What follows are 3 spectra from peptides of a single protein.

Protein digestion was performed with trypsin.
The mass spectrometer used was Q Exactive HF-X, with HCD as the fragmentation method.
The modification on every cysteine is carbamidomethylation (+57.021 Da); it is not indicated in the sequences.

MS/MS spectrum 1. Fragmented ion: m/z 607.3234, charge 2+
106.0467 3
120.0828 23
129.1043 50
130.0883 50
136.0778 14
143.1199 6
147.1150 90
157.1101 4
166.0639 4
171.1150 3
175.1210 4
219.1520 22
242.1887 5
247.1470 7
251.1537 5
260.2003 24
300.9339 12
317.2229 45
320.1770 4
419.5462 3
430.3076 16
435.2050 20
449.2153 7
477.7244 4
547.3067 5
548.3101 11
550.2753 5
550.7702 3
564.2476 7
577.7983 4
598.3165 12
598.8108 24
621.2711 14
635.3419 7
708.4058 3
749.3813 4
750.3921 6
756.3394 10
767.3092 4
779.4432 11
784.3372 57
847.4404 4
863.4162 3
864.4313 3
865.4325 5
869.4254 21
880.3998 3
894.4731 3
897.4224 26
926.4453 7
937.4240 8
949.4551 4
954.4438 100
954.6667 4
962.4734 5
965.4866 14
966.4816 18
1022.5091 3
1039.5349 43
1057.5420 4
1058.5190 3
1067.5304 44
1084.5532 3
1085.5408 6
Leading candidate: RYDEGYLGLK, probability 0.99
Assigned peaks: b8 at 954.4438; y1 at 147.1150; b6 at 784.3372; y1-H2O at 129.1043; y1-NH3 at 130.0883; y3 at 317.2229; b9 at 1067.5304; a9 at 1039.5349; b7 at 897.4224; precursor-NH3++ at 598.8108; y2 at 260.2003; a7 at 869.4254; b3 at 435.2050; y4 at 430.3076; b5 at 621.2711; imm. Y at 136.0778; precursor-H2O++ at 598.3165; y7 at 779.4432; a6 at 756.3394; b8-NH3 at 937.4240; a8 at 926.4453; b4 at 564.2476; b7++ at 449.2153; int(LG-CO) at 143.1199; y2-H2O at 242.1887; b8++ at 477.7244; b6-NH3 at 767.3092; y9 at 1057.5420; b2 at 320.1770; int(LG) at 171.1150; b7-NH3 at 880.3998; y8 at 894.4731

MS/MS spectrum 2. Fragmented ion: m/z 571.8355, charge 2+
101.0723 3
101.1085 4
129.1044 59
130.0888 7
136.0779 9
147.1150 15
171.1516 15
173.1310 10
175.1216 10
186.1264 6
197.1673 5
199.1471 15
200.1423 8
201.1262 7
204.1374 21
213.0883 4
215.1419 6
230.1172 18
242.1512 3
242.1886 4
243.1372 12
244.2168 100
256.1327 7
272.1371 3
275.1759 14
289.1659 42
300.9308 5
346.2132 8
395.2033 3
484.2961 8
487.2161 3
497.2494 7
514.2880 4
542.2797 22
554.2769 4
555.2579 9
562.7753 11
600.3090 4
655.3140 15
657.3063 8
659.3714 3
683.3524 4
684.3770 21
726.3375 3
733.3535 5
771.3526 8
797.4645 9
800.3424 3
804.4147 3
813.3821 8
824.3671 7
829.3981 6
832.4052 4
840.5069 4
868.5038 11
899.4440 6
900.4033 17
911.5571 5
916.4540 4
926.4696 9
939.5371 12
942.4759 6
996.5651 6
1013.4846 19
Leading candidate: RIVDAEIAAGK, probability 0.90
Assigned peaks: y1-H2O at 129.1044; y2 at 204.1374; b6 at 684.3770; y1 at 147.1150; y3 at 275.1759; b9 at 939.5371; b8 at 868.5038; b7 at 797.4645; b4 at 484.2961; y4 at 346.2132; y1-NH3 at 130.0888; b10 at 996.5651; y2-H2O at 186.1264; a8 at 840.5069; imm. K at 101.1085

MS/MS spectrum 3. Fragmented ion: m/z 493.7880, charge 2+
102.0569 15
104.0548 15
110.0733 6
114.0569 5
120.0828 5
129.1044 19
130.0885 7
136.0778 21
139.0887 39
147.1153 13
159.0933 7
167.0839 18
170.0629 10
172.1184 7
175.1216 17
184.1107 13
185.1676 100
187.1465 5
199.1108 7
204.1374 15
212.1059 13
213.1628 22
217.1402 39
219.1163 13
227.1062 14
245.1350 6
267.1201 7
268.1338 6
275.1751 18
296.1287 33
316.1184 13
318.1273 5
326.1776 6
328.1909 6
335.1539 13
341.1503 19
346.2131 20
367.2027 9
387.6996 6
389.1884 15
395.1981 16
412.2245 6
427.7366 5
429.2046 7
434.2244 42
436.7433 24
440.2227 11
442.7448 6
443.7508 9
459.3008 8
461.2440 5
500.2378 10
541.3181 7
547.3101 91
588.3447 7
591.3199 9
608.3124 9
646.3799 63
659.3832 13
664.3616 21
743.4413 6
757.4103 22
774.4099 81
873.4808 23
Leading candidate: IVDAEIAAGK, probability 0.99
Assigned peaks: a2 at 185.1676; y8 at 774.4099; y9 at 873.4808; b2 at 213.1628; y4 at 346.2131; y1-H2O at 129.1044; y3 at 275.1751; y2 at 204.1374; imm. E at 102.0569; y7 at 659.3832; int(DAE) at 316.1184; y1 at 147.1153; y5 at 459.3008; int(DAEI) at 429.2046; y1-NH3 at 130.0885; y6 at 588.3447; b3 at 328.1909

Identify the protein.
Inositol 2-dehydrogenase/D-chiro-inositol 3-dehydrogenase (iolG, A0A2X0QQ73, Brochothrix thermosphacta).

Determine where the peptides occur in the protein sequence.
RIVDAEIAAGK (108-118), IVDAEIAAGK (109-118), RYDEGYLGLK (128-137).

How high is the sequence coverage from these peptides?
6% of the sequence (21 out of 337 residues).